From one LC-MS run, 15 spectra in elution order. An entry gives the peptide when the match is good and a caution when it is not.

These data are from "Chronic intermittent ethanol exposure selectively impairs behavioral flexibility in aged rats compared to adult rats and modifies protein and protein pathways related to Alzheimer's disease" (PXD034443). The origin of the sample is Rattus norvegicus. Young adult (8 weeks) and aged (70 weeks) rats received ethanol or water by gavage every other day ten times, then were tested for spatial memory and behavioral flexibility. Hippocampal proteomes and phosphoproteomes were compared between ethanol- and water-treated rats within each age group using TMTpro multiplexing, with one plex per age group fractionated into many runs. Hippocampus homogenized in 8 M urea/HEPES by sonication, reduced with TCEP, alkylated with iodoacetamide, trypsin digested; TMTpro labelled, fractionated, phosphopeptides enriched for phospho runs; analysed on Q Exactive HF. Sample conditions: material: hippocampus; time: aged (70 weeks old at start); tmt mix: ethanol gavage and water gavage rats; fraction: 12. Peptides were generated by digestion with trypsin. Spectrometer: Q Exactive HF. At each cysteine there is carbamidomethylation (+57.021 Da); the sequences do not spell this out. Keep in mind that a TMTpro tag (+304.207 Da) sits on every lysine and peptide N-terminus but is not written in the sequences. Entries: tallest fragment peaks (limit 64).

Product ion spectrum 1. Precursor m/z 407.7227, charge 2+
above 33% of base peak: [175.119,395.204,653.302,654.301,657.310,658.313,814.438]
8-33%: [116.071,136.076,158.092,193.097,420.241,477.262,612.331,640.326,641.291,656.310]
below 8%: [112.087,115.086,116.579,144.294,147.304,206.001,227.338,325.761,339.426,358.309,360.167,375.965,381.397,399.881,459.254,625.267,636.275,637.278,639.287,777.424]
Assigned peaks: none made
Best hit: unidentified

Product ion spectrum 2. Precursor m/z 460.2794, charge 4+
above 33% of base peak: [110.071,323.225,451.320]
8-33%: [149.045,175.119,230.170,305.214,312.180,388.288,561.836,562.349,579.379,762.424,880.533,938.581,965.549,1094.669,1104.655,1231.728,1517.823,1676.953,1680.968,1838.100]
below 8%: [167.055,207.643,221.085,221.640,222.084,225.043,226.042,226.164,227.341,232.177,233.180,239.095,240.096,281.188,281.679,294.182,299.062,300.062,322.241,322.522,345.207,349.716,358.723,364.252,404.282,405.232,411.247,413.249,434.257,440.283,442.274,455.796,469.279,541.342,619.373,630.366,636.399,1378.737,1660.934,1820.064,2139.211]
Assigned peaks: none made
Best hit: unassigned

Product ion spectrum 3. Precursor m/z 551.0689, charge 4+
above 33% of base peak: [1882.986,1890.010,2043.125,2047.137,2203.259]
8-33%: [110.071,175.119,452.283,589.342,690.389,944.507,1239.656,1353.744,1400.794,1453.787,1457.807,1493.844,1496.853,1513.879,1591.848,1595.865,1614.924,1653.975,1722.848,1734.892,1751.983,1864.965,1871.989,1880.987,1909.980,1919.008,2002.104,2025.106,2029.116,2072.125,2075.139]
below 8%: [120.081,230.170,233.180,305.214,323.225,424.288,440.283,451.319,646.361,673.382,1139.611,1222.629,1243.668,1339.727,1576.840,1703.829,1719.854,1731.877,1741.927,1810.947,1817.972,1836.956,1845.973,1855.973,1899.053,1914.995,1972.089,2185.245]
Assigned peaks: none made
Best hit: unassigned

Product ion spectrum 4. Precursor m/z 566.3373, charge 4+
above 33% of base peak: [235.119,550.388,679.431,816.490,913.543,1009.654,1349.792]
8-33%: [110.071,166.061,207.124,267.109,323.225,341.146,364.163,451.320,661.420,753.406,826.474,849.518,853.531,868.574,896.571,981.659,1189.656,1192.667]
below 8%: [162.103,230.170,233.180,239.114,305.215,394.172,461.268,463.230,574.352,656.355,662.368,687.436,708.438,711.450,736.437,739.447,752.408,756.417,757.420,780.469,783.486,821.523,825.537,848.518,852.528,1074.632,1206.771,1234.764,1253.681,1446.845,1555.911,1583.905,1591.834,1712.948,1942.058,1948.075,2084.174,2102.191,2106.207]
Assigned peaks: none made
Best hit: unidentified

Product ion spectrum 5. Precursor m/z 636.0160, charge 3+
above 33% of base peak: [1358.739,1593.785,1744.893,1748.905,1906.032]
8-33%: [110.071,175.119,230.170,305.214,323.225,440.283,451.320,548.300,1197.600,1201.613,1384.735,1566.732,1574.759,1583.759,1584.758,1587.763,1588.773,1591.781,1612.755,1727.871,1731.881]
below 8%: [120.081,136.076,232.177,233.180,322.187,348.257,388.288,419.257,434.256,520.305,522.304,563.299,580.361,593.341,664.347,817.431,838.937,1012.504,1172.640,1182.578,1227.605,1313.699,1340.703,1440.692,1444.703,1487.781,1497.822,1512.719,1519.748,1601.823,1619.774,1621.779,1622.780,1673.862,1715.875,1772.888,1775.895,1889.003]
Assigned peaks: none made
Best hit: unidentified

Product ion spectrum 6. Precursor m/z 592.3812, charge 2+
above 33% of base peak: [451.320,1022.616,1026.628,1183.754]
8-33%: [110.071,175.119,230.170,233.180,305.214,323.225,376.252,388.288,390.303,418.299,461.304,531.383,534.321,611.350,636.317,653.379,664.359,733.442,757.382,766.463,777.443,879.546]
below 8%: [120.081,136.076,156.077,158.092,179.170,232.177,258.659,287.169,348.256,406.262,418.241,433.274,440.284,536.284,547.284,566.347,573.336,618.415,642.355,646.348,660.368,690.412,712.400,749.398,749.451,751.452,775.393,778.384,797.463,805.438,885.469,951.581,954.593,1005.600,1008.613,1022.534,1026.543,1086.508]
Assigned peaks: none made
Best hit: unassigned

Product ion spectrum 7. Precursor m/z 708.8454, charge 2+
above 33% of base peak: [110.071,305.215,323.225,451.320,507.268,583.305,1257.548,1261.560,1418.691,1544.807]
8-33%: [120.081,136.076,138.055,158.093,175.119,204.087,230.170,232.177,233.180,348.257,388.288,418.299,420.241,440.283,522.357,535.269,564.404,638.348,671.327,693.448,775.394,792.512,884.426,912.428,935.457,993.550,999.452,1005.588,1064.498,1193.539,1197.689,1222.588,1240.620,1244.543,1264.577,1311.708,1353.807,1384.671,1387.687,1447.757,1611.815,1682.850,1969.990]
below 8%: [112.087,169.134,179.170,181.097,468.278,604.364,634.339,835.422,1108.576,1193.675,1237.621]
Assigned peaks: none made
Best hit: no peptide assigned

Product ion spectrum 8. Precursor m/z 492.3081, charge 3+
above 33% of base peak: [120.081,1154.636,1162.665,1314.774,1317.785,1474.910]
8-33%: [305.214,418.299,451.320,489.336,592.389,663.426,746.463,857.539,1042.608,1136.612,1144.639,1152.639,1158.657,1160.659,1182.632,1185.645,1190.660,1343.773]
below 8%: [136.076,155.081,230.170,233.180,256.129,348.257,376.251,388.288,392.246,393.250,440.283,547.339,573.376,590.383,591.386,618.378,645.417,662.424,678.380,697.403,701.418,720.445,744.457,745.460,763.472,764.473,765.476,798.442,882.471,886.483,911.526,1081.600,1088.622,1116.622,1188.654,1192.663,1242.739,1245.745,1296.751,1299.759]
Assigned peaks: none made
Best hit: none found

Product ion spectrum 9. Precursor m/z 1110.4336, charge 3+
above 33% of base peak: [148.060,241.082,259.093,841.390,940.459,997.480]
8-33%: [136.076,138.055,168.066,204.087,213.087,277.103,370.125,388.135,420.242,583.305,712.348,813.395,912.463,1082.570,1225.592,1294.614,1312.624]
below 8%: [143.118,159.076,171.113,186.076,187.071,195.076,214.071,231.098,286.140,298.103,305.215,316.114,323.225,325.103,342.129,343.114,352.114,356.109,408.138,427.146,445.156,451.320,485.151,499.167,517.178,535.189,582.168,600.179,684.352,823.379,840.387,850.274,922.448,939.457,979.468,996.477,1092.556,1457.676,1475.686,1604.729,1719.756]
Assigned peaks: none made
Best hit: unidentified

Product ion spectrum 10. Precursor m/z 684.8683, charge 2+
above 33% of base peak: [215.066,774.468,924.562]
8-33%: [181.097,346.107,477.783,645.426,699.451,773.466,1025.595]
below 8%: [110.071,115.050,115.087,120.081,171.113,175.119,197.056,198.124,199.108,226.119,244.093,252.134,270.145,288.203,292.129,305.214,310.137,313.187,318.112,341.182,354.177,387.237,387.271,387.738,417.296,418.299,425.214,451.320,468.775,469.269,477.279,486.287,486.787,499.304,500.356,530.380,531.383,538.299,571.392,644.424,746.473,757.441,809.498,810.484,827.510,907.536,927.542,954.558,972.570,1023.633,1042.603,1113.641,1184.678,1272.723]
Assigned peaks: none made
Best hit: not identified

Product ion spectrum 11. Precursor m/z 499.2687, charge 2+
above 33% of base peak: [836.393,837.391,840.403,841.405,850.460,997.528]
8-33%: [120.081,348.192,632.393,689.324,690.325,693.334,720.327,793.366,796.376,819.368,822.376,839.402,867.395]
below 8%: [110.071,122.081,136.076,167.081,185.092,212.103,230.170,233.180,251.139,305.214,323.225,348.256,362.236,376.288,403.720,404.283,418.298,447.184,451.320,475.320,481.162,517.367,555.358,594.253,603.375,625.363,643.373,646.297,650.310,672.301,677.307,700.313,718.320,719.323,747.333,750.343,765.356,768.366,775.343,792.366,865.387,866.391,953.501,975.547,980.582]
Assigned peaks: none made
Best hit: not identified

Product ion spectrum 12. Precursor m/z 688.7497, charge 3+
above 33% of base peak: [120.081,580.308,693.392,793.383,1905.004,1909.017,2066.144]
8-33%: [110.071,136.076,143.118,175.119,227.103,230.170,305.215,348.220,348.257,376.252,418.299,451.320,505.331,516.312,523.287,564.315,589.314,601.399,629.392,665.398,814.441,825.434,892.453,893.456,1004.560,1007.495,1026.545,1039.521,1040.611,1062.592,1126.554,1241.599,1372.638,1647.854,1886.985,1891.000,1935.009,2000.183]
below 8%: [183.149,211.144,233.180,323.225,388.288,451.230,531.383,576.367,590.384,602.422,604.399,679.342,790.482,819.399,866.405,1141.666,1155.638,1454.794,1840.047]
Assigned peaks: none made
Best hit: unidentified

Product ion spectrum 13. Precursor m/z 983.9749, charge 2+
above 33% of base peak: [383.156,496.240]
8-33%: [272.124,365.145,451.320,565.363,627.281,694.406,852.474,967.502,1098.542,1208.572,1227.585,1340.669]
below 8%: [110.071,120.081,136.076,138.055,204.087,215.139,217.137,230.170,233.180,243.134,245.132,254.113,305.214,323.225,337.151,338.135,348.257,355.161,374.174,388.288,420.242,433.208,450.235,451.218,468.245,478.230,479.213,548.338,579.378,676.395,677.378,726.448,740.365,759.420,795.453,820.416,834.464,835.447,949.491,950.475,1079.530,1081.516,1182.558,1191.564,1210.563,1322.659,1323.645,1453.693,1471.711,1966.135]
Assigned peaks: none made
Best hit: unidentified

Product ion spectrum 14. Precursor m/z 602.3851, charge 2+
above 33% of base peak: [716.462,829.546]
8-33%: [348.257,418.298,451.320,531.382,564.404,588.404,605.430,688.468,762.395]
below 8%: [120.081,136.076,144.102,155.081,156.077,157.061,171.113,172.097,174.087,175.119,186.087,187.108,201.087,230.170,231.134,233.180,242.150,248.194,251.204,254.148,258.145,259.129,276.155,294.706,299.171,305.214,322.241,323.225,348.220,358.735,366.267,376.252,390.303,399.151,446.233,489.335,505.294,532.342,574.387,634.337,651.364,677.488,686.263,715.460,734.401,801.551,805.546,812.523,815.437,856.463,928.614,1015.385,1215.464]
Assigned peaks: none made
Best hit: unassigned

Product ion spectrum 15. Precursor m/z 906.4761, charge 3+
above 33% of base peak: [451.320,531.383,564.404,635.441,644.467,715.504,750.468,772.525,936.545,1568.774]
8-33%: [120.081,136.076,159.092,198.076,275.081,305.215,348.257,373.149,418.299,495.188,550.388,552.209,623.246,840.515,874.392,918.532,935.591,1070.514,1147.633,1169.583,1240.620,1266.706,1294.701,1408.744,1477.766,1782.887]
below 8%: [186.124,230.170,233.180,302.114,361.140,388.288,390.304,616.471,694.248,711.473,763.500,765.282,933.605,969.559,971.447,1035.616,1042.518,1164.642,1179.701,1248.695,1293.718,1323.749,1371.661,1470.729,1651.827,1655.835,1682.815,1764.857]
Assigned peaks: none made
Best hit: no peptide assigned